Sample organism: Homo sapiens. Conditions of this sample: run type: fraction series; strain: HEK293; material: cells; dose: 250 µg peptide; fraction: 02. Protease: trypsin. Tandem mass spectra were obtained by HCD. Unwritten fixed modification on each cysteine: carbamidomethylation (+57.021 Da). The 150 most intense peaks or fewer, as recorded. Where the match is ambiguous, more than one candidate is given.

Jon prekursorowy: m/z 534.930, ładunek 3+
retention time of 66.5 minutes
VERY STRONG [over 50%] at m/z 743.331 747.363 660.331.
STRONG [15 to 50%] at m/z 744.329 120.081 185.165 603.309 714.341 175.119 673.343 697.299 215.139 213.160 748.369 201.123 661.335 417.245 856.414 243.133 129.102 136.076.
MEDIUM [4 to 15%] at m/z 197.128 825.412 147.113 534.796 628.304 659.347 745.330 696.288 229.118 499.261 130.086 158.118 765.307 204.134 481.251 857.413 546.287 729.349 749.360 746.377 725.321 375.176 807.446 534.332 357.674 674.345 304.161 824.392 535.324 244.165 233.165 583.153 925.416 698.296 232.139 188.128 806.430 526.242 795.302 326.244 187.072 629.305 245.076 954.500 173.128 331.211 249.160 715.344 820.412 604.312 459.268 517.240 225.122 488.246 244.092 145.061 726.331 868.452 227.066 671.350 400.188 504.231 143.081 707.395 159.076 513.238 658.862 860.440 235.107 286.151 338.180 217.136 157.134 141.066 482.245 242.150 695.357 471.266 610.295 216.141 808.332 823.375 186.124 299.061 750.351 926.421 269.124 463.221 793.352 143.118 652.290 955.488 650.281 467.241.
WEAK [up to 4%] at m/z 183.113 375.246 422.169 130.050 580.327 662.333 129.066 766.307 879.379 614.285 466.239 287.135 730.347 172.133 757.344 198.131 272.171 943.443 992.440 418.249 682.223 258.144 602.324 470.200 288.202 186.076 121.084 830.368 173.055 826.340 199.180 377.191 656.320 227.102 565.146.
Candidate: ERNVEDLSGGELQ[Deamidated]R
P(correct): 90%
Elemental formula: C64H107N21O27
Calculated monoisotopic mass: 1601.7645 Da
Protein match: ATP-binding cassette sub-family E member 1 (ABCE1, P61221)
Position in protein: 211-224
Species: Homo sapiens
Neutral mass: 1601.768 Da
Order not fixed by the main ion series: E1-R2, N3-V4
Assigned peaks:
- 743.331: b6
- 747.363: y7
- 660.331: y6
- 744.329: b6 13C
- 603.309: y5
- 175.119: y1
- 748.369: y7 13C
- 661.335: y6 13C
- 417.245: y3
- 856.414: b7
- 628.304: b5
- 745.330: b6 13C2
- 499.261: b4
- 481.251: b4-H2O
- 857.413: b7 13C
- 546.287: y4
- 729.349: y7-H2O
- 725.321: b6-H2O
- 304.161: y2
- 629.305: b5 13C
- 604.312: y5 13C
- 244.092: int GGE
- 726.331: b6-H2O 13C
- 860.440: y8
- 286.151: b2
- 471.266: a4
- 610.295: b5-H2O
- 269.124: b2-NH3
- 463.221: b8-H2O++
- 662.333: y6 13C2
- 287.135: y2-NH3
- 730.347: y7-H2O 13C
- 943.443: b8
- 418.249: y3 13C
- 258.144: int LSG